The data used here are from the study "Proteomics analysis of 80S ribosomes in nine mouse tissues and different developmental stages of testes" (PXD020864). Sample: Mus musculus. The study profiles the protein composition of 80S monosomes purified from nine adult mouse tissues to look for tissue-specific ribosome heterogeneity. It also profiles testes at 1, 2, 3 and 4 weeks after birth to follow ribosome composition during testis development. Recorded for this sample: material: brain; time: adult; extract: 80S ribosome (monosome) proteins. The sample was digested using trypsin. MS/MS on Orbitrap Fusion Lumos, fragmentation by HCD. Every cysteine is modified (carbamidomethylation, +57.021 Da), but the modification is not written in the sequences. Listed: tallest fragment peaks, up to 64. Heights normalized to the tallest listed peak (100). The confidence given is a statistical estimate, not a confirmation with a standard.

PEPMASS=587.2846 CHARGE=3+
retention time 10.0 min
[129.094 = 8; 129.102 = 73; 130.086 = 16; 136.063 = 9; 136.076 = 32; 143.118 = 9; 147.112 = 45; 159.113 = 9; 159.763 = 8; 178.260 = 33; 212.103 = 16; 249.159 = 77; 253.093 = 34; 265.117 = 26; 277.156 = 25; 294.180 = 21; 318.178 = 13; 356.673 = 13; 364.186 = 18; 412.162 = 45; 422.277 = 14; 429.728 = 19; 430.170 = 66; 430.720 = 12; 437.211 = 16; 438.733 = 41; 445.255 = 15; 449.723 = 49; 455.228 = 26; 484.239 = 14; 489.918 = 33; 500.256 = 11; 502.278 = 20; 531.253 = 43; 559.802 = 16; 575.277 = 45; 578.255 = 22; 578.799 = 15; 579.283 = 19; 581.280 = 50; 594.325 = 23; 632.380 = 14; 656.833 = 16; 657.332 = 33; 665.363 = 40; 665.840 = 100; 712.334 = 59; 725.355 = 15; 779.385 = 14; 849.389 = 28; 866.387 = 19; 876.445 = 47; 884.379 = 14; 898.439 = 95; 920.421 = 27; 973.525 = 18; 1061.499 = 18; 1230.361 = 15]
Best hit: EYHPDKNPNAGDKFK
Est. probability: 99%
Chemical formula: C78H114N22O25
Calculated mass: 1758.8325 Da
Precursor mass error: -0.3 ppm
Intensity explained: 52%
Bonds covered: 9 of 14
Source protein: DnaJ homolog subfamily A member 2 (Dnaja2, Q9QYJ0)
Measured neutral mass: 1758.832 Da
Residues the ladder does not order: E1-Y2, P4-D5, K6-N7, P8-N9, G11-D12
Explained peaks:
[129.094 = 8 unknown; 129.102 = 73 y(1)-H2O; 130.086 = 16 y(1)-NH3; 136.063 = 9 unknown; 136.076 = 32 Y immonium; 143.118 = 9 unknown; 147.112 = 45 y(1); 159.113 = 9 unknown; 159.763 = 8 unknown; 178.260 = 33 unknown; 212.103 = 16 internal NP; 249.159 = 77 unknown; 253.093 = 34 unknown; 265.117 = 26 a(2); 277.156 = 25 y(2)-NH3; 294.180 = 21 y(2); 318.178 = 13 unknown; 356.673 = 13 unknown; 364.186 = 18 unknown; 412.162 = 45 b(3)-H2O; 422.277 = 14 y(3); 429.728 = 19 y(8)-H2O(2+); 430.170 = 66 b(3); 430.720 = 12 unknown; 437.211 = 16 unknown; 438.733 = 41 y(8)(2+); 445.255 = 15 unknown; 449.723 = 49 unknown; 455.228 = 26 internal PDKN; 484.239 = 14 unknown; 489.918 = 33 y(13)(3+); 500.256 = 11 unknown; 502.278 = 20 unknown; 531.253 = 43 unknown; 559.802 = 16 y(10)(2+); 575.277 = 45 unknown; 578.255 = 22 unknown; 578.799 = 15 unknown; 579.283 = 19 unknown; 581.280 = 50 p-H2O(3+); 594.325 = 23 y(5); 632.380 = 14 unknown; 656.833 = 16 y(12)-H2O(2+); 657.332 = 33 y(12)-NH3(2+); 665.363 = 40 y(6); 665.840 = 100 y(12)(2+); 712.334 = 59 unknown; 725.355 = 15 y(13)-H2O(2+); 779.385 = 14 unknown; 849.389 = 28 unknown; 866.387 = 19 b(7)-H2O; 876.445 = 47 y(8); 884.379 = 14 b(7); 898.439 = 95 unknown; 920.421 = 27 unknown; 973.525 = 18 unknown; 1061.499 = 18 unknown; 1230.361 = 15 unknown]